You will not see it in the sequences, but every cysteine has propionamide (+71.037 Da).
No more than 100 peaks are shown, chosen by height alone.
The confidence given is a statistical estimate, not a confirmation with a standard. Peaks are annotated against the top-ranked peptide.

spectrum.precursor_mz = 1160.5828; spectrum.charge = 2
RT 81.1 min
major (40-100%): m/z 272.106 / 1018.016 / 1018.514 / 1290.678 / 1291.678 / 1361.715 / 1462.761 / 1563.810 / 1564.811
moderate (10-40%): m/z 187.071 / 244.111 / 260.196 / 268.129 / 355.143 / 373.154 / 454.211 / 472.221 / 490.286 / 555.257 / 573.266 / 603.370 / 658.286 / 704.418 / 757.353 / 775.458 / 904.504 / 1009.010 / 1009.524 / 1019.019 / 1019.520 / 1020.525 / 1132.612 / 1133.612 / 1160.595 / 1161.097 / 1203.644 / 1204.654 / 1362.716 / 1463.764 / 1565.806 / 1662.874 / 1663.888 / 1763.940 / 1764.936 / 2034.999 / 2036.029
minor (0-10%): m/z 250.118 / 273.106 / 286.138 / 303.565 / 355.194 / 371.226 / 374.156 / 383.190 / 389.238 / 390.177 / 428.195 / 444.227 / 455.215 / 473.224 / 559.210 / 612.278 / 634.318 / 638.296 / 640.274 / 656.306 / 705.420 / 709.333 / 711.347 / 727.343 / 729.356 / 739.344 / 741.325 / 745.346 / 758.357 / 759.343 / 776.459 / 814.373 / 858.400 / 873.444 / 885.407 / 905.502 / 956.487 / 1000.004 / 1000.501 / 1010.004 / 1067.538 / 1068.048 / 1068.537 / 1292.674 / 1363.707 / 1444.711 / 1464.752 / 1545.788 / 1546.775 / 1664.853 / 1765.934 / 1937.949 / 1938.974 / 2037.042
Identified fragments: 187.071 -> b2; 244.111 -> int(PC-CO); 260.196 -> y2; 268.129 -> b3-H2O; 272.106 -> int(PC); 286.138 -> b3; 355.143 -> int(PCT-H2O); 371.226 -> y3-H2O; 373.154 -> int(PCT); 374.156 -> int(PCT) iso1; 383.190 -> b4; 389.238 -> y3; 472.221 -> int(VPCT); 473.224 -> int(VPCT) iso1; 490.286 -> y4; 573.266 -> int(PCTVT); 603.370 -> y5; 640.274 -> b6-H2O; 658.286 -> b6; 704.418 -> y6; 705.420 -> y6 iso1; 729.356 -> a7; 739.344 -> b7-H2O; 757.353 -> b7; 758.357 -> b7 iso1; 775.458 -> y7; 776.459 -> y7 iso1; 858.400 -> b8; 904.504 -> y8; 905.502 -> y8 iso1; 1009.010 -> y19-H2O^2; 1018.016 -> y19^2; 1018.514 -> y19^2 iso1; 1019.019 -> y19^2 iso2; 1019.520 -> y19^2 iso3; 1132.612 -> y10; 1133.612 -> y10 iso1; 1203.644 -> y11; 1204.654 -> y11 iso1; 1290.678 -> y12; 1291.678 -> y12 iso1; 1292.674 -> y12 iso2; 1361.715 -> y13; 1362.716 -> y13 iso1; 1462.761 -> y14; 1463.764 -> y14 iso1; 1545.788 -> y15-H2O; 1563.810 -> y15; 1564.811 -> y15 iso1; 1565.806 -> y15 iso2; 1662.874 -> y16; 1663.888 -> y16 iso1; 1763.940 -> y17; 1764.936 -> y17 iso1; 1765.934 -> y17 iso2
Best hit: GEVPCTVTTASALDEATLTELK (high, 99%)
PTMs: only the fixed ones; Precursor mass error: -0.2 ppm; Matched intensity: 79%; Backbone bonds with an ion: 18 of 21; Source protein: ATP synthase peripheral stalk subunit OSCP, mitochondrial (ATP5PO, P13621); Position in protein: 137-158; Species: Bos taurus; Precursor neutral mass: 2319.151 Da

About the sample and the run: Material from Bos taurus was analysed. Conditions of this sample: strain: German Holstein; material: kidney cortex and medulla; medium: total mixed ration, 15% crude protein. Protease used: trypsin. The instrument used was Q Exactive HF.